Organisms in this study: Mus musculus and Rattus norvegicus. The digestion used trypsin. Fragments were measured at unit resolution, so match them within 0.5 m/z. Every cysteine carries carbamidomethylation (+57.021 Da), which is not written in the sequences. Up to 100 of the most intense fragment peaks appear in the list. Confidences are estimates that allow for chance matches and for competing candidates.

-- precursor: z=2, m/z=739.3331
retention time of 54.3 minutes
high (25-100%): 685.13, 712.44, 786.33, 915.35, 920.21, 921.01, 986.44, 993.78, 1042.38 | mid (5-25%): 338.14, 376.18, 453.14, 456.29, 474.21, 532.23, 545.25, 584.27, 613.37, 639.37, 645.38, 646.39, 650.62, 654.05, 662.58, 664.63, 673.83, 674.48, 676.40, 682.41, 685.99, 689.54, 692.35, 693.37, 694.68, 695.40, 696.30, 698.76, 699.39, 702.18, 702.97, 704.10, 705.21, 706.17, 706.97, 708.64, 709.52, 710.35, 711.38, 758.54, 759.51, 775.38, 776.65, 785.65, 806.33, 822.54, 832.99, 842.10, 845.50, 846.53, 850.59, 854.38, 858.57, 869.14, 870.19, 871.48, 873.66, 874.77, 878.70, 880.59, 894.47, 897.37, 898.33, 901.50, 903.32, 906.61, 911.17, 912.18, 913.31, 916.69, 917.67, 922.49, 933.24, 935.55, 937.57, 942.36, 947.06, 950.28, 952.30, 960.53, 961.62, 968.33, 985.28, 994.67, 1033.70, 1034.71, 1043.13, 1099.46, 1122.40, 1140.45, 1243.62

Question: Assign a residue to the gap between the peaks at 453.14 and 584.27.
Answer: Measured gap 131.13 versus residue mass 131.04: a match to methionine (M).

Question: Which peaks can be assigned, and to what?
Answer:
338.14  y2+ +YR
453.14  y3+ +D
584.27  y4+ +M
685.13  y5+ +T
786.33  y6+ +T
915.35  y7+ +E
986.44  y8+ +A
1099.46  y9+ +I
1243.62  y11+ +GS
692.35  b7+
894.47  b9+ +TT
1140.45  b11+ +MD
897.37  y7-H2O+
968.33  y8-H2O+
474.21  b5-H2O+
545.25  b6-H2O+
775.38  b8-H2O+
1122.40  b11-H2O+
685.99  y5+ 13C

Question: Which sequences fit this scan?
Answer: {"SFGSIAETTMDYR": "confident, 99%"}